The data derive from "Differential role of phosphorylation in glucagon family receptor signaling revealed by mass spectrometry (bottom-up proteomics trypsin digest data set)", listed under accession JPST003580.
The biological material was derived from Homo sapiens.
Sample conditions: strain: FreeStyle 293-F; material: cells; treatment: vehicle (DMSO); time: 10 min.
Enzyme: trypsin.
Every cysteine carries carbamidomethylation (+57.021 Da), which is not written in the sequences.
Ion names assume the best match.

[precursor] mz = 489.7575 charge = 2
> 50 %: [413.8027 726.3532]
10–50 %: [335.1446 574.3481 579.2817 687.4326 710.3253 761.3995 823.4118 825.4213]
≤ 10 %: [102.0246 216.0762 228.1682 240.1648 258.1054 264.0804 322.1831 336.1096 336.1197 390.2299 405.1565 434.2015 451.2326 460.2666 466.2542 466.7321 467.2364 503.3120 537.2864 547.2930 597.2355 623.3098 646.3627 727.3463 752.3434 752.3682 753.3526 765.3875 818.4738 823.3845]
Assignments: 687.4326 (y7), 574.3481 (y6), 503.3120 (y5), 264.0804 (a2), 405.1565 (b3), 390.2299 (y4), 818.4738 (y8), 228.1682 (y2-H2O)
Interpretation: CMLALGSVK
Estimated confidence: confident
Monoisotopic mass: 977.5038 Da
Backbone bonds with an ion: 5 of 8
Organism: Homo sapiens
Observed mass: 977.500 Da
Cleavage: one end was not made by the enzyme